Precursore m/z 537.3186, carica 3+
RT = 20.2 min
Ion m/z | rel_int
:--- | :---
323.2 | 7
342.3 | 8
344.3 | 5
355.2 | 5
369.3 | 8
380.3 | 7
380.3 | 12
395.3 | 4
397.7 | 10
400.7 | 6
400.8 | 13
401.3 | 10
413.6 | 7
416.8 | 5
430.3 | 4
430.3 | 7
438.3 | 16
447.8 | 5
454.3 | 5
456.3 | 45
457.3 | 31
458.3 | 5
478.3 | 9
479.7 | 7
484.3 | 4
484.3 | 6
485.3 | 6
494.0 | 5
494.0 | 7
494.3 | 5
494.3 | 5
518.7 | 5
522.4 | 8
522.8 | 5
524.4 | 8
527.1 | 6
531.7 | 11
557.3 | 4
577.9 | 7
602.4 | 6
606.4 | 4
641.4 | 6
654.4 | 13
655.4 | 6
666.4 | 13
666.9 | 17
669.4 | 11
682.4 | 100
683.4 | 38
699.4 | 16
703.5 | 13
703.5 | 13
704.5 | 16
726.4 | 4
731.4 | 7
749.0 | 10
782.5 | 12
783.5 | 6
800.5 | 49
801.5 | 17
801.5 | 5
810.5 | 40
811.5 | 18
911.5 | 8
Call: RLVSPEQPPKAKFL
ID confidence: near certain, 99%
Runners-up: none found
Calculated monoisotopic mass: 1608.9352 Da | Error: -0.7 ppm | Bonds covered: 9 of 13 | Organism: Homo sapiens | Measured neutral mass: 1608.934 Da
Peak labels: 369.3 is b3 | 400.8 is y7++ | 438.3 is b4-H2O | 454.3 is b8++ | 456.3 is b4 | 478.3 is y4 | 531.7 is parent-H2O+++ | 577.9 is y10++ | 602.4 is b11++ | 606.4 is y5 | 654.4 is a6 | 666.4 is b12++ | 682.4 is b6 | 683.4 is b6 iso1 | 703.5 is y6 | 800.5 is y7 | 801.5 is y7 iso1 | 810.5 is b7 | 811.5 is b7 iso1 | 911.5 is y8-NH3

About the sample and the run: Organism: Homo sapiens. Sample conditions: material: neural retina; clinical group: healthy (no visual impairment). Cleaved with chymotrypsin. Instrument for these spectra: timsTOF Pro 2. Fragment tolerance: 0.5 m/z.